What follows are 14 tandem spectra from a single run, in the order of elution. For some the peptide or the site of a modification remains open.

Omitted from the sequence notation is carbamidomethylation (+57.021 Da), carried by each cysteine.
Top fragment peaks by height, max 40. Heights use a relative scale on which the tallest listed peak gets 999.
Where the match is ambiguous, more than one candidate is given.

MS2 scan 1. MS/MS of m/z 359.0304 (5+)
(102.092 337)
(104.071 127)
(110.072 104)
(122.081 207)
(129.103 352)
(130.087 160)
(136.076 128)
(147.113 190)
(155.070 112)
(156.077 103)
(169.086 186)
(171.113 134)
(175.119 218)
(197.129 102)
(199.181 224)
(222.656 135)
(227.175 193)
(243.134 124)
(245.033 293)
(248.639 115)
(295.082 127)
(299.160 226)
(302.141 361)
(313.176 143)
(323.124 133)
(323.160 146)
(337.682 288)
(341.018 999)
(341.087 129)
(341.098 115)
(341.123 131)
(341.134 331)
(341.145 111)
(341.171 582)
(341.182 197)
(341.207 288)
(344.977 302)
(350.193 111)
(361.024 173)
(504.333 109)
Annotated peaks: -
Ranking: no confident match

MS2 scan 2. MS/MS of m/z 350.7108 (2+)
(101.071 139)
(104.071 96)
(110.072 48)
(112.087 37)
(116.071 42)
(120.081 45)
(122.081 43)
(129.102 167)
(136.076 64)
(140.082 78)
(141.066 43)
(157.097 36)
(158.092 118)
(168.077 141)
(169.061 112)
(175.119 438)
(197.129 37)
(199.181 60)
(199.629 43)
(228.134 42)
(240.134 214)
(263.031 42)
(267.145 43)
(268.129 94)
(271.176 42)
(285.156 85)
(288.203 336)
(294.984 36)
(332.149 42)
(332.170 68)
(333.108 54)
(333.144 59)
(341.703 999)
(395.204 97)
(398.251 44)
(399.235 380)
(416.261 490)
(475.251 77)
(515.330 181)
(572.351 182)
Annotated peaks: -
Ranking: no confident match

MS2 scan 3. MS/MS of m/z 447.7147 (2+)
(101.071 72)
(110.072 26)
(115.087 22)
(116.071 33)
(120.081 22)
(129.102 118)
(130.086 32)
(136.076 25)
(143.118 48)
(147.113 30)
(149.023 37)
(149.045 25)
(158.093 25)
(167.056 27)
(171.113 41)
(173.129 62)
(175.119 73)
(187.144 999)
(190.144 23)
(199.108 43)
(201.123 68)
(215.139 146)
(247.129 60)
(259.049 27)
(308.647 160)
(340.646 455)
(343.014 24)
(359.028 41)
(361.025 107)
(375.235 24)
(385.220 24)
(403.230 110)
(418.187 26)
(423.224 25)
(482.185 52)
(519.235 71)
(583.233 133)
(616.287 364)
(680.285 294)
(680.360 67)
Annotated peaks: 175.119 is y1, 482.185 is y3, 583.233 is y4, 680.285 is y5, 340.646 is y5(2+), 215.139 is b2, 158.093 is y1-NH3, 418.187 is y3-CH4SO, 519.235 is y4-CH4SO, 616.287 is y5-CH4SO, 308.647 is y5-CH4SO(2+), 187.144 is a2, 171.113 is int(PT-CO), 199.108 is int(PT)
Ranking: {"TLPTM(ox)CR": "fair"}

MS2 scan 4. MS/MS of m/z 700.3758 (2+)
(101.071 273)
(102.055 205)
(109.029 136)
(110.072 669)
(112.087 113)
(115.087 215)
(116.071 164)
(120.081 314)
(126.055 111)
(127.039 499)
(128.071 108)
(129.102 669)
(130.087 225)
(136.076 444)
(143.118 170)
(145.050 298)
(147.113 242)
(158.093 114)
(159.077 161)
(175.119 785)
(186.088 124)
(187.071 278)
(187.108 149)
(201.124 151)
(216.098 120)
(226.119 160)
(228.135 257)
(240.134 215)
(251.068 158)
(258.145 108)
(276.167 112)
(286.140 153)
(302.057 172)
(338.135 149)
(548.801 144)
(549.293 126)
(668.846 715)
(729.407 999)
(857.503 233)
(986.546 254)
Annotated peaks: 175.119 is y1, 729.407 is y6, 857.503 is y7, 986.546 is y8, 187.071 is b2, 286.140 is b3, 158.093 is y1-NH3, 548.801 is y9-H2O(2+), 549.293 is y9-NH3(2+), 159.077 is a2, 258.145 is a3, 101.071 is immonium Q, 102.055 is immonium E, 112.087 is immonium R-NH3
Ranking: {"GEVQEKPLLACR": "good"}
Formula: C59H102N18O19S; Explained intensity: 37%; Taxon: Triticum aestivum

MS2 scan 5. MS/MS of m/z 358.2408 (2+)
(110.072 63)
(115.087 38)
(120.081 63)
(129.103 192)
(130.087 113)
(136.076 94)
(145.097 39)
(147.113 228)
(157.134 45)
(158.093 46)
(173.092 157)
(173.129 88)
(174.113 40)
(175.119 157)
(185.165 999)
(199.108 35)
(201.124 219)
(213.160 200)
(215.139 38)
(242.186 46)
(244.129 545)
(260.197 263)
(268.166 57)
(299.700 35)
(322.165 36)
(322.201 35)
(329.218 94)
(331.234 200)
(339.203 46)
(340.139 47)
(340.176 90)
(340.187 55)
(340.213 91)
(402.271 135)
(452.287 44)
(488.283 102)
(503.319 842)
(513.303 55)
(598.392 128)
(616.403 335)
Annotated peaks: 147.113 is y1, 260.197 is y2, 331.234 is y3, 402.271 is y4, 503.319 is y5, 616.403 is y6, 213.160 is b2, 129.103 is y1-H2O, 130.087 is y1-NH3, 242.186 is y2-H2O, 598.392 is y6-H2O, 299.700 is y6-H2O(2+), 185.165 is a2, 145.097 is int(TA-CO), 173.092 is int(TA), 215.139 is int(LT), 244.129 is int(TAA)
Ranking: {"VLTAALK": "firm"}
Formula: C33H62N8O9; Explained intensity: 73%

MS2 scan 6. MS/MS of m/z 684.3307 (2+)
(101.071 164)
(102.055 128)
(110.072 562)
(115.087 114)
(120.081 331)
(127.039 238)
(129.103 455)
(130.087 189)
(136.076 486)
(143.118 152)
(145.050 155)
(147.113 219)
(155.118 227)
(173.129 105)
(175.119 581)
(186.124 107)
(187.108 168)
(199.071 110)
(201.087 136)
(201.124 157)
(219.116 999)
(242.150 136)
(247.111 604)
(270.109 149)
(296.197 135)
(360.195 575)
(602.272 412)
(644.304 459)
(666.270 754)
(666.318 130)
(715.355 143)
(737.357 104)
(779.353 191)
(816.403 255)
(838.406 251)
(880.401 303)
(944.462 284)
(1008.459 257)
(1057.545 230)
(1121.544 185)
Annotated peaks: 175.119 is y1, 666.270 is y5, 779.353 is y6, 880.401 is y7, 1008.459 is y8, 1121.544 is y9, 247.111 is b2, 360.195 is b3, 602.272 is y5-CH4SO, 715.355 is y6-CH4SO, 816.403 is y7-CH4SO, 944.462 is y8-CH4SO, 1057.545 is y9-CH4SO, 296.197 is b3-CH4SO, 219.116 is a2, 101.071 is immonium Q
Ranking: {"M(ox)VLQTLPSM(ox)CR": "good"}
Formula: C55H98N16O18S3; Explained intensity: 54%

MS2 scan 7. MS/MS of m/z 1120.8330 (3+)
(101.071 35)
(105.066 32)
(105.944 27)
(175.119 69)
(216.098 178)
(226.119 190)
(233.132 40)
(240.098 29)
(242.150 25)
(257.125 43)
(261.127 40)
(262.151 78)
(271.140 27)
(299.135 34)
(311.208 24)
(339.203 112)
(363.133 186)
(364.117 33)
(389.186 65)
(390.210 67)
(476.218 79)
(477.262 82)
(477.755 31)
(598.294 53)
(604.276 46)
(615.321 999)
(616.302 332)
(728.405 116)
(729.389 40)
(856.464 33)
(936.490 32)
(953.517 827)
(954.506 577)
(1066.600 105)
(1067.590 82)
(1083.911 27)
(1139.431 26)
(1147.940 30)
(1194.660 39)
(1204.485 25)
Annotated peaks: -
Ranking: unidentified

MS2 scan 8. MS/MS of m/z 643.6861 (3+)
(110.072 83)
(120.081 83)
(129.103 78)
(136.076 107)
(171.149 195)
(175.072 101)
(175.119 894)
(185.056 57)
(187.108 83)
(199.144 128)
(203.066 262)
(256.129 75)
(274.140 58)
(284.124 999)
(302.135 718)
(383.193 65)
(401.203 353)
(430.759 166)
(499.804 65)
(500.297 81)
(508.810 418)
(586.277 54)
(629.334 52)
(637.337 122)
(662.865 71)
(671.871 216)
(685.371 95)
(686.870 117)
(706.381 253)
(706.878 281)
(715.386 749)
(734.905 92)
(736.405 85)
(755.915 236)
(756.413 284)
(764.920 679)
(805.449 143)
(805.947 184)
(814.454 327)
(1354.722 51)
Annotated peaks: 175.119 is y1, 508.810 is y8(2+), 671.871 is y12(2+), 715.386 is y13(2+), 764.920 is y14(2+), 814.454 is y15(2+), 203.066 is b2, 302.135 is b3, 401.203 is b4, 500.297 is y8-NH3(2+), 662.865 is y12-H2O(2+), 706.381 is y13-H2O(2+), 706.878 is y13-NH3(2+), 755.915 is y14-H2O(2+), 756.413 is y14-NH3(2+), 805.449 is y15-H2O(2+), 805.947 is y15-NH3(2+), 185.056 is b2-H2O, 284.124 is b3-H2O, 383.193 is b4-H2O, 175.072 is a2, 274.140 is a3, 171.149 is int(VV-CO), 187.108 is int(SV), 199.144 is int(VV), 136.076 is immonium Y
Ranking: {"DSVVVSGGPDYRVPLGRR": "good"}
Formula: C83H137N27O26; Explained intensity: 87%

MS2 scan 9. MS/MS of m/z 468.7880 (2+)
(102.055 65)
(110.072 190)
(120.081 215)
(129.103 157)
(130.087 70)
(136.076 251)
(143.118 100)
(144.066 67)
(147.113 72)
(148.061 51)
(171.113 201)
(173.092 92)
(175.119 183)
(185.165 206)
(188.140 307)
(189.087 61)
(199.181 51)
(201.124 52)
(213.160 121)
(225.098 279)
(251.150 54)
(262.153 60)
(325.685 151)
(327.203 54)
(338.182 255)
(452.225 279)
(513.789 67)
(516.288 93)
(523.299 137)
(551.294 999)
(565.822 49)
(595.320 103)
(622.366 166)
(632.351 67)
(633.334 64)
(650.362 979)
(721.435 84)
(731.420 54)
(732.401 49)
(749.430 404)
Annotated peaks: -
Ranking: no reliable match

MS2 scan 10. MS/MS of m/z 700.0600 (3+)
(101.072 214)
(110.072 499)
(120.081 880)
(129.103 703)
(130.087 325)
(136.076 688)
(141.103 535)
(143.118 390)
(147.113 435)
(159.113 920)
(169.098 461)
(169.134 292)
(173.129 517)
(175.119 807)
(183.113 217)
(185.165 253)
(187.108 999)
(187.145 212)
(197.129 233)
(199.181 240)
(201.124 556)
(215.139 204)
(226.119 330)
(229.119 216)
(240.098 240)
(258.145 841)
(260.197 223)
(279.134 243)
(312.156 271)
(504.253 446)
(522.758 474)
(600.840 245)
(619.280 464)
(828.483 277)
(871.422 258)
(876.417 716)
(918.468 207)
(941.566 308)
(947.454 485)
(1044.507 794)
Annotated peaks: 175.119 is y1, 504.253 is y4, 619.280 is y5, 876.417 is y8, 947.454 is y9, 1044.507 is y10, 522.758 is y10(2+), 201.124 is b2, 828.483 is b8, 941.566 is b9, 183.113 is b2-H2O, 173.129 is a2, 226.119 is int(PAG), 258.145 is int(GSI)
Ranking: {"VTTGLIKDILPAGSIDNNTR": "good"}
Formula: C90H156N26O31; Explained intensity: 41%; Taxon: Triticum aestivum

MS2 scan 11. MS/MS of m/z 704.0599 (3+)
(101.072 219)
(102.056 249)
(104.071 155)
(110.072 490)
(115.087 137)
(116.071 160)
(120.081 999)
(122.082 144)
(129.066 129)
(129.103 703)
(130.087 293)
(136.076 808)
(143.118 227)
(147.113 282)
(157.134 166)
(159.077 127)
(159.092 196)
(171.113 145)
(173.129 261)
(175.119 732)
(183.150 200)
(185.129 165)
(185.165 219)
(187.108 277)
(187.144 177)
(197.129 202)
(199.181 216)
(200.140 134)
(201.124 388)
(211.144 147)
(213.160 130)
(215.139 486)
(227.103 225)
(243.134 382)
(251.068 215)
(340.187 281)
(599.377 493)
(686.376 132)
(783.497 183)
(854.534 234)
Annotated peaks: 147.113 is y1, 187.144 is y3(2+), 599.377 is y5, 783.497 is y7, 854.534 is y8, 243.134 is b2, 129.103 is y1-H2O, 130.087 is y1-NH3, 215.139 is a2, 340.187 is int(IPE), 101.072 is immonium Q, 102.056 is immonium E
Ranking: {"LEEQKGPDVM(ox)IAAIPEILK": "good"}
Formula: C94H160N22O30S; Explained intensity: 35%

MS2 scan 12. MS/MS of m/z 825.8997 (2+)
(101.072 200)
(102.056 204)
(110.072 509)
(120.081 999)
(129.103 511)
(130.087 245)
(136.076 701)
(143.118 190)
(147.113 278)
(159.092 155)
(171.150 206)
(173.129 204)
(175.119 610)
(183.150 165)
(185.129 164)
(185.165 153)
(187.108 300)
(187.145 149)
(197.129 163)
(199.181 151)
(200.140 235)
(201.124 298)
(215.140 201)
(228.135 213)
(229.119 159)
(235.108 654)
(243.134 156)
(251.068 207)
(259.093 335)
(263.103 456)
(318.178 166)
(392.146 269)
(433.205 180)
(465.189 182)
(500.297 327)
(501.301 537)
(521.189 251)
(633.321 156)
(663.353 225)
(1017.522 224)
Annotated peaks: -
Ranking: no peptide assigned

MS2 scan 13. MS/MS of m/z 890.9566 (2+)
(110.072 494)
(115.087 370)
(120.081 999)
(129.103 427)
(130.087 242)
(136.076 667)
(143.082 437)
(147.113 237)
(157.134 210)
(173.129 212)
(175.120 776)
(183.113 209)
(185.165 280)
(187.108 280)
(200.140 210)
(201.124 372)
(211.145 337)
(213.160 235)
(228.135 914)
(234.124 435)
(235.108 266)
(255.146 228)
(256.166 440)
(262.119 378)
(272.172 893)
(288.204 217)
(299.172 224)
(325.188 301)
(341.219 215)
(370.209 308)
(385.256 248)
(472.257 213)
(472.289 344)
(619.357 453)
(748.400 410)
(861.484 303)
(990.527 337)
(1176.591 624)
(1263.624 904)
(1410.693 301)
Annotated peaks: -
Ranking: none found

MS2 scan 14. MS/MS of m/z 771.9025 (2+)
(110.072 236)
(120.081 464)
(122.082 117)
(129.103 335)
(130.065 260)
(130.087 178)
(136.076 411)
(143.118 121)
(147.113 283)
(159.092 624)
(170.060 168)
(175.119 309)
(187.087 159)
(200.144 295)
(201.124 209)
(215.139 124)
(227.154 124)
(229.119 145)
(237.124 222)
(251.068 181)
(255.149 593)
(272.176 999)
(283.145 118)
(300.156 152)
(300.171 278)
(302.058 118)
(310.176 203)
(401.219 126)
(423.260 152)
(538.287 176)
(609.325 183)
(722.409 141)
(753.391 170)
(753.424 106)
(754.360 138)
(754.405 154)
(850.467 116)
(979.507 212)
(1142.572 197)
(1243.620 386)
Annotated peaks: -
Ranking: not identified

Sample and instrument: The proteins underwent trypsin digestion. Instrument and fragmentation method: Q Exactive HF, HCD.